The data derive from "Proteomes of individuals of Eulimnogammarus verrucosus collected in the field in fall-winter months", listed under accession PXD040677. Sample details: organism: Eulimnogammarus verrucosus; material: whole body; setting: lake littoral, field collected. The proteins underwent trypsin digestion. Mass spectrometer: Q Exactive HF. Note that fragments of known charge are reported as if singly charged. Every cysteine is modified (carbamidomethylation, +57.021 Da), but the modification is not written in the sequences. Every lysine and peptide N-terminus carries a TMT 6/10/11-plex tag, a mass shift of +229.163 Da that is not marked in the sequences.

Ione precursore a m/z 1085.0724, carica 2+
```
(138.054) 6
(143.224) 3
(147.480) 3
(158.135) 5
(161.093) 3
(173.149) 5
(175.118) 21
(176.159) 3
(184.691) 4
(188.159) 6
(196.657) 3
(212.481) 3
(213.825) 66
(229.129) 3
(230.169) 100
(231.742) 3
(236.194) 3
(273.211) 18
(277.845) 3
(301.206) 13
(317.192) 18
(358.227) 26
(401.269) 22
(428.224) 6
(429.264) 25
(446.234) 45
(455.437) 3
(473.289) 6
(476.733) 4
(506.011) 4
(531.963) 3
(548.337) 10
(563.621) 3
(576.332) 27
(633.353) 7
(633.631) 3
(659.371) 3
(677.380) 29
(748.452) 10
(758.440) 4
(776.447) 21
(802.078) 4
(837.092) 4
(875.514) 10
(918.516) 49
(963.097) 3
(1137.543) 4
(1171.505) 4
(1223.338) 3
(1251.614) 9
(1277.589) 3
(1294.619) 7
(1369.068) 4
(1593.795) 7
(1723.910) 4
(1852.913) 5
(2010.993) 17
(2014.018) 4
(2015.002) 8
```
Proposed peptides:
- AGGVYNMVVTRDTSRASR (confidence 0.90)
Mods: only the fixed ones; Elemental formula: C87[13C]4H154N29[15N]O29S; Cleavages seen: 4 of 17; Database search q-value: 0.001; Neutral mass: 2168.130 Da; Order taken from the database: G3-Y5, N6-S17
Fragment matches: 175.12 is y_1, 301.21 is b_1, 358.23 is b_2, 677.38 is b_5, 659.37 is b_5-H2O, 273.21 is a_1, 230.17 is cleaved tag